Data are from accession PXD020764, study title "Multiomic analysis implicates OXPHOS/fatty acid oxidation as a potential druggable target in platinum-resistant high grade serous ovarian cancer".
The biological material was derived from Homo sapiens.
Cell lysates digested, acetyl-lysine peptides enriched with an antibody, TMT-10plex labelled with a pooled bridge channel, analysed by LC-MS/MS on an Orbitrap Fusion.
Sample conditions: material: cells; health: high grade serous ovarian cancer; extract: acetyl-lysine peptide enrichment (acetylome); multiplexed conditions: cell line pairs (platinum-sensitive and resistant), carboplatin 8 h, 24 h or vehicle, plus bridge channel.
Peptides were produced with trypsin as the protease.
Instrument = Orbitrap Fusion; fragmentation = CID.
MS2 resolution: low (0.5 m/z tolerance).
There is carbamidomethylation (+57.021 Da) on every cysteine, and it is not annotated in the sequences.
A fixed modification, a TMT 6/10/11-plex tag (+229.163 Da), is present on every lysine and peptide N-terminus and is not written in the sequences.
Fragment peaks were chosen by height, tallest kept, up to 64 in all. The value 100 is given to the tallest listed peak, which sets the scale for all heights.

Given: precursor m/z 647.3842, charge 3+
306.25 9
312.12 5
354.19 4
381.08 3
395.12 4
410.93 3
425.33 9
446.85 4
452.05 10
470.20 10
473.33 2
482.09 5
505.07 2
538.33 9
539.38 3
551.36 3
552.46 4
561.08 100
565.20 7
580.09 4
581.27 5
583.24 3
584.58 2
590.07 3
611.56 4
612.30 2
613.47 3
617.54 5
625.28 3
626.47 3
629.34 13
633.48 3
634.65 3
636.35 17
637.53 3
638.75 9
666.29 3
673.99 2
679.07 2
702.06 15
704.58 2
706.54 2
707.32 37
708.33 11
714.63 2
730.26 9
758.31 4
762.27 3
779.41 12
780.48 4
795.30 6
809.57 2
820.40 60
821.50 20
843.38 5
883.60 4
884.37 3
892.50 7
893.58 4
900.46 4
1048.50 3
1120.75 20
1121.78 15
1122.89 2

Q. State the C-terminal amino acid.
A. R, arginine.

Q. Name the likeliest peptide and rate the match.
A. TAAYAIPMLQLLLHR (almost certain)

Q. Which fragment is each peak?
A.
y2: 312.12
y3: 425.33
y7++: 446.85
b3: 473.33
y4: 538.33
y4 isotope: 539.38
y9++: 561.08
b9++: 581.27
b4: 636.35
b4 isotope: 637.53
b11++: 702.06
b5: 707.32
b5 isotope: 708.33
y6: 779.41
y6 isotope: 780.48
b6: 820.40
b6 isotope: 821.50
b14++: 883.60
y7: 892.50
y7 isotope: 893.58
b8: 1048.50
y9: 1120.75
y9 isotope: 1121.78